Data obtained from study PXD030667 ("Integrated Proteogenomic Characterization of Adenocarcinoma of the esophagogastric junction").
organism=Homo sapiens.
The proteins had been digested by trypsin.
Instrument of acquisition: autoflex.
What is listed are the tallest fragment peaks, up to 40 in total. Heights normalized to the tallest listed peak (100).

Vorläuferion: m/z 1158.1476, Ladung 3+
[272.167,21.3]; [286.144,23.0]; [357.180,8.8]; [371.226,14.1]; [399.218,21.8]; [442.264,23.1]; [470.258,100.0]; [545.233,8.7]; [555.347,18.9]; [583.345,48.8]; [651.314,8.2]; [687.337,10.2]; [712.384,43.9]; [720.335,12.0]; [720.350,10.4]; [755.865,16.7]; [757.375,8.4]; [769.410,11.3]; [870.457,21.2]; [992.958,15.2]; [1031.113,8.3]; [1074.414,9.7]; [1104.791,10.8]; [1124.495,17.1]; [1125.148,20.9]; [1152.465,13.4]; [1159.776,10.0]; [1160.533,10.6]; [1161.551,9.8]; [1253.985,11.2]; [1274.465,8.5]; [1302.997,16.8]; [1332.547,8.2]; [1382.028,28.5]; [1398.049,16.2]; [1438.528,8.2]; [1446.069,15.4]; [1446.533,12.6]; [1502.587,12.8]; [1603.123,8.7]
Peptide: NGILAIEGTGSDVDDDMS[+79.9663]GDEKQDNESNVDPR (30%); NGILAIEGTGS[+79.9663]DVDDDMSGDEKQDNESNVDPR (15%); NGILAIEGT[+79.9663]GSDVDDDMSGDEKQDNESNVDPR (5%); NGILAIEGTGSDVDDDMSGDEKQDNES[+79.9663]NVDPR (5%); something unlisted (45%)
Neutral mass: 3471.421 Da
Annotated peaks for the leading candidate: 272.167 -> y2, 687.337 -> y6, 651.314 -> y11(2+), 1446.069 -> y26(2+), 1502.587 -> y27(2+), 1074.414 -> y19-H3PO4(2+), 1332.547 -> y25-H3PO4(2+), 1152.465 -> p-NH3(3+)